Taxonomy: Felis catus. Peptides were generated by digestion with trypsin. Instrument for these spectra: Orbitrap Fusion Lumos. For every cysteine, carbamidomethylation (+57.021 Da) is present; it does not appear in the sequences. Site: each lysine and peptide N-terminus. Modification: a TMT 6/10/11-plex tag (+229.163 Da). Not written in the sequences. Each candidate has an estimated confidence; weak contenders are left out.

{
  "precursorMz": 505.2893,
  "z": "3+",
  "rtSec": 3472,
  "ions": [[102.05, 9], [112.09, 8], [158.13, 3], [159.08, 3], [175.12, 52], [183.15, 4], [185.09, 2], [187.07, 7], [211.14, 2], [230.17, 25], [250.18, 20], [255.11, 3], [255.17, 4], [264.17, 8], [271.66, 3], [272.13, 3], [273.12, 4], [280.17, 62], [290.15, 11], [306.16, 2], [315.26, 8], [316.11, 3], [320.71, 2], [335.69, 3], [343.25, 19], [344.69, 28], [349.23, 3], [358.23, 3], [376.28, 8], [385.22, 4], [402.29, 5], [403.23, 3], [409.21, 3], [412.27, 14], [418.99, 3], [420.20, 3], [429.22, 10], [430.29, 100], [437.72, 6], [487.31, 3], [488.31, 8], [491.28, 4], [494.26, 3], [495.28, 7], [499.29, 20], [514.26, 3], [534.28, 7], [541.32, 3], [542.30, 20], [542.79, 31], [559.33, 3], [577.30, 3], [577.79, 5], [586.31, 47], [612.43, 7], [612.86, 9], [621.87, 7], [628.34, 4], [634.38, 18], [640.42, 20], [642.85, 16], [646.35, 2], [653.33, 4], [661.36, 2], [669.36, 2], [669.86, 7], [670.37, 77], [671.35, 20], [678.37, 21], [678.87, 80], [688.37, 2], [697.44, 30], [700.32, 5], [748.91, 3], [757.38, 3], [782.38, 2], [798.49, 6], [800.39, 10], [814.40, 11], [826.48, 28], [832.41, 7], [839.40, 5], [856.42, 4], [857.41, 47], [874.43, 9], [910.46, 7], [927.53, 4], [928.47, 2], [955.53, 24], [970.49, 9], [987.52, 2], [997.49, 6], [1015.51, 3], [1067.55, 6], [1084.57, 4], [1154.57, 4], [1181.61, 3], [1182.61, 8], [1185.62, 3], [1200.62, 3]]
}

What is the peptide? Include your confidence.
LSPLGEELRDR, probability 0.99

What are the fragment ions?
430.29 (b_2) | 670.37 (b_10++) | 280.17 (y_4++) | 175.12 (y_1) | 857.41 (y_7-NH3) | 586.31 (y_10++) | 542.79 (y_9++) | 697.44 (b_5) | 344.69 (y_5++) | 826.48 (b_6) | 230.17 (tag ion) | 955.53 (b_7) | 671.35 (y_5-NH3) | 640.42 (b_4) | 542.30 (y_4-NH3) | 499.29 (precursor-H2O+++) | 343.25 (b_1) | 412.27 (b_2-H2O) | 290.15 (y_2) | 429.22 (y_3-NH3) | 800.39 (y_6-NH3) | 874.43 (y_7) | 612.86 (b_9++) | 102.05 (E immonium) | 970.49 (y_8-NH3) | 315.26 (a_1) | 112.09 (R-NH3 immonium) | 187.07 (internal-GE) | 534.28 (y_9-NH3++) | 612.43 (a_4) | 1067.55 (y_9-NH3) | 437.72 (y_7++) | 798.49 (a_6) | 577.79 (y_10-NH3++) | 402.29 (a_2) | 856.42 (y_7-H2O) | 1084.57 (y_9) | 385.22 (internal-LRD) | 183.15 (internal-PL-CO) | 273.12 (y_2-NH3) | 1154.57 (y_10-NH3) | 577.30 (y_10-H2O++) | 271.66 (y_4-NH3++) | 514.26 (internal-ELRD) | 159.08 (internal-GE-CO) | 409.21 (y_6++) | 559.33 (y_4) | 335.69 (y_5-H2O++) | 541.32 (y_4-H2O) | 272.13 (y_2-H2O) | 494.26 (y_8++) | 316.11 (internal-GEE) | 688.37 (y_5) | 211.14 (internal-PL) | 987.52 (y_8) | 185.09 (internal-SP)

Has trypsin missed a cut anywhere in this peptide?
1 missed, following R9.

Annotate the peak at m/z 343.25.
That peak, m/z 343.25, is b_1: the first residue (L), charge 1+.

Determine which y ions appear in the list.
y1, y2, y4, y5, y6, y7, y8, y9 and y10.